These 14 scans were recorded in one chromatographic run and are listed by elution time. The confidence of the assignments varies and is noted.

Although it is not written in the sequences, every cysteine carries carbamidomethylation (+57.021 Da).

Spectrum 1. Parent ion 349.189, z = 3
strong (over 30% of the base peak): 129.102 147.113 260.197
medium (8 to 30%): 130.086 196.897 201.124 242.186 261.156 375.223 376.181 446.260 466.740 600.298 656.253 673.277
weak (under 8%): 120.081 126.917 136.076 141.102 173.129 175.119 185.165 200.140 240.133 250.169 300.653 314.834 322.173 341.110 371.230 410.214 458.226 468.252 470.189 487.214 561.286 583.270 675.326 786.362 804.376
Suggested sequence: LKENDADIK (0.99)
Explained peaks:
129.102  y1-H2O
130.086  y1-NH3
147.113  y1
242.186  b2
260.197  y2
300.653  b5++
371.230  b3
375.223  y3
446.260  y4
458.226  y8-NH3++
466.740  y8++
487.214  int(KEND)
561.286  y5
583.270  b5-NH3
600.298  b5
675.326  y6
786.362  b7
804.376  y7

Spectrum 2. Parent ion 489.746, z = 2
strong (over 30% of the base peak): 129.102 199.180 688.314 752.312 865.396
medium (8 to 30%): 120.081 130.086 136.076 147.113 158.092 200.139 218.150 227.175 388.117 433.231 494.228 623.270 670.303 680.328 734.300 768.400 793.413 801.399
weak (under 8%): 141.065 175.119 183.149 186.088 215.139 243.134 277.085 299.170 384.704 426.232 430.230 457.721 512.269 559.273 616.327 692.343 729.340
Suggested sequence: LLEEM(+15.99)EAK (0.99)
Explained peaks:
129.102  y1-H2O
130.086  y1-NH3
147.113  y1
199.180  a2
200.139  y2-H2O
215.139  int(LE-CO)
218.150  y2
227.175  b2
243.134  int(LE)
277.085  int(EM(+15.99))
430.230  y4-CH4SO
494.228  y4
559.273  y5-CH4SO
623.270  y5
688.314  y6-CH4SO
734.300  y6-H2O
752.312  y6
801.399  y7-CH4SO
865.396  y7

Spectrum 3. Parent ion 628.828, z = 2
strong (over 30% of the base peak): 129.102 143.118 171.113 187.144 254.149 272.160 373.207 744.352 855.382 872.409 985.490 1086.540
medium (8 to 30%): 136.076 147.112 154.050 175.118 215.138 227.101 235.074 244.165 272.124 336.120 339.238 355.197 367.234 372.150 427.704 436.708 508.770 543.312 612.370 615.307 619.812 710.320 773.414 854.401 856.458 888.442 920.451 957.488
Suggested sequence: AVTIQENQPEK (0.99)
Explained peaks:
129.102  y1-H2O
143.118  a2
147.112  y1
171.113  b2
187.144  int(TI-CO)
215.138  int(TI)
227.101  int(PE)
244.165  a3
254.149  b3-H2O
272.160  b3
355.197  y3-H2O
367.234  b4-H2O
372.150  int(QEN)
373.207  y3
427.704  y7-H2O++
436.708  y7++
615.307  y5
744.352  y6
854.401  y7-H2O
855.382  y7-NH3
872.409  y7
985.490  y8
1086.540  y9

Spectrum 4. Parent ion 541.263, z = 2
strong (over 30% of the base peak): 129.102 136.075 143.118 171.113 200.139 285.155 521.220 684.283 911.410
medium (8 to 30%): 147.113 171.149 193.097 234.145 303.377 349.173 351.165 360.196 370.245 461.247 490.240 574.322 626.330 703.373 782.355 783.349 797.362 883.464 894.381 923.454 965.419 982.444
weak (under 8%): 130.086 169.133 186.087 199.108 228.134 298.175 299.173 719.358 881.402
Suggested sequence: VANLYGDDSK (0.99)
Explained peaks:
129.102  y1-H2O
130.086  y1-NH3
136.075  Imm-Y
143.118  a2
147.113  y1
171.113  b2
186.087  int(AN)
200.139  int(NL-CO)
228.134  int(NL)
234.145  y2
285.155  b3
299.173  int(ANL)
349.173  y3
521.220  y5
684.283  y6
797.362  y7
894.381  y8-NH3
911.410  y8
965.419  y9-NH3
982.444  y9

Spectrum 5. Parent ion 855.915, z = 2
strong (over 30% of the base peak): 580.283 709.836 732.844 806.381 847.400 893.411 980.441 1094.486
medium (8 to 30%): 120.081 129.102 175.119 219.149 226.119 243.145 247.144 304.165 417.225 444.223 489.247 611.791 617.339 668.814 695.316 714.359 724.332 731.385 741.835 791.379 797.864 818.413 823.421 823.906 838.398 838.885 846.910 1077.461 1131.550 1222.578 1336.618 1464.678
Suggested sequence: VFGANKNSPTDYNGAR (0.99)
Explained peaks:
120.081  Imm-F
175.119  y1
219.149  a2
243.145  int(NK)
247.144  b2
304.165  b3
489.247  b5
580.283  y5
611.791  y11++
617.339  b6
668.814  y12++
695.316  y6
714.359  b7-NH3
724.332  b14-H2O++
731.385  b7
732.844  y14++
797.864  y15-NH3++
806.381  y15++
818.413  b8
846.910  prec-H2O++
847.400  prec-NH3++
893.411  y8
980.441  y9
1077.461  y10-NH3
1094.486  y10
1131.550  b11
1222.578  y11
1336.618  y12
1464.678  y14

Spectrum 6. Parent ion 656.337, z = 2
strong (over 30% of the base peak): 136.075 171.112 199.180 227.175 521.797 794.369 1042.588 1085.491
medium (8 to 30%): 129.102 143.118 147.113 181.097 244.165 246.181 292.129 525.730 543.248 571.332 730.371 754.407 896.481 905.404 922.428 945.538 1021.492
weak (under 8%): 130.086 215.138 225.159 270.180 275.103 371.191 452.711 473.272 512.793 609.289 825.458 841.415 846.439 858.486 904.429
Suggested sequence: LIYQGQM(+15.99)TDVK (0.99)
Explained peaks:
129.102  y1-H2O
130.086  y1-NH3
136.075  Imm-Y
147.113  y1
199.180  a2
227.175  b2
246.181  y2
292.129  int(YQ)
452.711  y8-H2O++
543.248  y9++
609.289  y5
730.371  y7-CH4SO
794.369  y7
905.404  y8-NH3
922.428  y8
1021.492  y9-CH4SO
1085.491  y9

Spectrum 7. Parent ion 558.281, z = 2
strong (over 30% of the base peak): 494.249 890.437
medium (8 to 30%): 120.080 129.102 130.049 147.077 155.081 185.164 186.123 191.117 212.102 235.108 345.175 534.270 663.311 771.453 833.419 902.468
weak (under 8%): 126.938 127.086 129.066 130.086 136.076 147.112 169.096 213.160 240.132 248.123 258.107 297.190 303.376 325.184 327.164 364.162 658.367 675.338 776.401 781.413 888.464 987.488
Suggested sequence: GAPGGLEGLGCK (0.99)
Explained peaks:
127.086  int(PG-CO)
129.066  b2
129.102  y1-H2O
130.086  y1-NH3
147.112  y1
155.081  int(PG)
169.096  int(AP)
212.102  int(PGG)
325.184  int(PGGL)
364.162  y3
494.249  y10++
534.270  y5
663.311  y6
776.401  y7
833.419  y8
890.437  y9
987.488  y10

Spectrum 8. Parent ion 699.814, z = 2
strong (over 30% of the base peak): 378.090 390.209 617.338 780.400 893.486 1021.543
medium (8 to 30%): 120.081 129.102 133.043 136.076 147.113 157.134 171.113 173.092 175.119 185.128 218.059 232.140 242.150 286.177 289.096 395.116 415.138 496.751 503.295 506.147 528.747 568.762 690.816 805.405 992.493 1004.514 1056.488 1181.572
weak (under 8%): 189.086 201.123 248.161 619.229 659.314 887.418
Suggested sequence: CGCQIYNLGTGR (0.99)
Explained peaks:
133.043  a1
136.076  Imm-Y
171.113  int(LG)
175.119  y1
218.059  b2
232.140  y2
242.150  int(QI)
289.096  int(CQ)
378.090  b3
390.209  y4
503.295  y5
506.147  b4
617.338  y6
619.229  b5
690.816  prec-H2O++
780.400  y7
893.486  y8
1004.514  y9-NH3
1021.543  y9
1181.572  y10

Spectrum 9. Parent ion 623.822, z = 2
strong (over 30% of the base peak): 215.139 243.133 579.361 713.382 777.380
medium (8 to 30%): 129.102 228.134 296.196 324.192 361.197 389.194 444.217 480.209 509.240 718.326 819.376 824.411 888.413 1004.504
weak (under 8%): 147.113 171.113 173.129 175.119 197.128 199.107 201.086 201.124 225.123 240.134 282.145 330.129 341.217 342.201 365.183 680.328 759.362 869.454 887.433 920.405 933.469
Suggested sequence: ELVQPSIDM(+15.99)AK (0.99)
Explained peaks:
129.102  y1-H2O
147.113  y1
201.124  y2-NH3
215.139  a2
225.123  b2-H2O
228.134  int(VQ)
243.133  b2
324.192  b3-H2O
341.217  int(LVQ)
342.201  b3
365.183  y3
389.194  y7++
444.217  y8-H2O++
480.209  y4
680.328  y6
713.382  y7-CH4SO
759.362  y7-H2O
777.380  y7
887.433  y8-H2O
888.413  y8-NH3
1004.504  y9

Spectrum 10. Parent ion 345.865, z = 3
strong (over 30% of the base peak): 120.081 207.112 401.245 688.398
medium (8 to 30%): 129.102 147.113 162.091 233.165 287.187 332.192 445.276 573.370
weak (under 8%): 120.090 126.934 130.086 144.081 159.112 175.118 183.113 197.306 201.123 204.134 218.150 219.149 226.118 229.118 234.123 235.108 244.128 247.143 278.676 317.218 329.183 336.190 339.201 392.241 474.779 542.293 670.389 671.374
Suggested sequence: SFLDKLNAK (0.99)
Explained peaks:
120.081  Imm-F
129.102  y1-H2O
130.086  y1-NH3
147.113  y1
201.123  y2-NH3
207.112  a2
218.150  y2
229.118  int(LD)
235.108  b2
244.128  int(DK)
278.676  y5-NH3++
287.187  y5++
332.192  y3
336.190  y6-NH3++
392.241  y7-H2O++
401.245  y7++
445.276  y4
474.779  y8++
573.370  y5
670.389  y6-H2O
671.374  y6-NH3
688.398  y6

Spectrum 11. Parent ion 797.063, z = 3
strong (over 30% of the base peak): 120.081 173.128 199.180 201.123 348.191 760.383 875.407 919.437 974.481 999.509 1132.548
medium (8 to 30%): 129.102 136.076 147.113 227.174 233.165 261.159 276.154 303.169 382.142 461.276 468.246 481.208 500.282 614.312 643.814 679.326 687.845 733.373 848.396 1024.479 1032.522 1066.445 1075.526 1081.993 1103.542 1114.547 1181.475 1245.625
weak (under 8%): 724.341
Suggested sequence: SLEDKLQETNQALADEEEKAK (0.90)
Explained peaks:
129.102  y1-H2O
147.113  y1
173.128  a2
201.123  b2
643.814  b11++
679.326  b12++
733.373  y6
848.396  y7
919.437  y8
1032.522  y9

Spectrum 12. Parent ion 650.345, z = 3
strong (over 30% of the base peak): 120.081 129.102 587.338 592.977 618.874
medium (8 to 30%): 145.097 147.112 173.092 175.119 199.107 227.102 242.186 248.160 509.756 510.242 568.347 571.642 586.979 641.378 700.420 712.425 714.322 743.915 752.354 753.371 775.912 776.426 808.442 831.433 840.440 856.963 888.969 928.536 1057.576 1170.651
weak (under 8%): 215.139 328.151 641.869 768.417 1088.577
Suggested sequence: TAPETLKAIDKM(+15.99)IDMGAK (0.45) or TAPETLQAIDKM(+15.99)IVM(+15.99)GAK (0.15) or none of these (0.40)
Different peptides fit this precursor.
Explained peaks, assuming the first:
129.102  y1-H2O
145.097  a2
147.112  y1
173.092  b2
592.977  y16+++
743.915  y14-CH4SO++
775.912  y14++
808.442  y15-CH4SO++
831.433  y15-H2O++
840.440  y15++
856.963  y16-CH4SO++
888.969  y16++
Looks chimeric with: KLEEVIPELTK/2 at m/z 649.88, with b2 242.186, y2 248.160, y5 587.338, y6 700.420, b6 712.425, y8 928.536, y9 1057.576, y10 1170.651

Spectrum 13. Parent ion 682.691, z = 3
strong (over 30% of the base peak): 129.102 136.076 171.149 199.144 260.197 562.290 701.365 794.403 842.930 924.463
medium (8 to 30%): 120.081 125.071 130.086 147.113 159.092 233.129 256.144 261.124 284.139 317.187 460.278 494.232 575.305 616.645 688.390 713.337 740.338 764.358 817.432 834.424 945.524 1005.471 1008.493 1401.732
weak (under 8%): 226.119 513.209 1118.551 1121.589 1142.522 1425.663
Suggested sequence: VVYPWGGDNIKEIDAELK (0.99)
Explained peaks:
129.102  y1-H2O
130.086  y1-NH3
136.076  Imm-Y
147.113  y1
159.092  Imm-W
171.149  a2
199.144  b2
233.129  int(YP-CO)
256.144  int(PW-CO)
260.197  y2
261.124  int(YP)
284.139  int(PW)
460.278  y4
513.209  int(PWGGD)
562.290  y15+++
575.305  y5
616.645  y16+++
688.390  y6
701.365  y13++
794.403  y14++
817.432  y7
834.424  y15-NH3++
842.930  y15++
924.463  y16++
945.524  y8
1401.732  y13

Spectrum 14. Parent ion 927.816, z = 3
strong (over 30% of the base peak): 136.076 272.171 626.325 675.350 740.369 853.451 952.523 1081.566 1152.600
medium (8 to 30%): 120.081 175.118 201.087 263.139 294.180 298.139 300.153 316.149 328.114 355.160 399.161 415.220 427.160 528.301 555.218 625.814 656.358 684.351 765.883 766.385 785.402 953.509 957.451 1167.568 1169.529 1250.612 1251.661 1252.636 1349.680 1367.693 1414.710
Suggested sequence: VSEVLQEGDPITVYVAEVINPQEPR (0.99)
Explained peaks:
136.076  Imm-Y
175.118  y1
201.087  int(AE)
263.139  int(VY)
272.171  y2
298.139  b3-H2O
300.153  int(VAE)
316.149  b3
355.160  int(PQE)
415.220  b4
528.301  b5
626.325  y5
656.358  b6
740.369  y6
785.402  b7
853.451  y7
952.523  y8
957.451  b9
1081.566  y9
1152.600  y10
1250.612  b12-H2O
1251.661  y11
1349.680  b13-H2O
1367.693  b13

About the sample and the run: The protein sample was treated with trypsin for digestion. MS2 fragmentation method: HCD.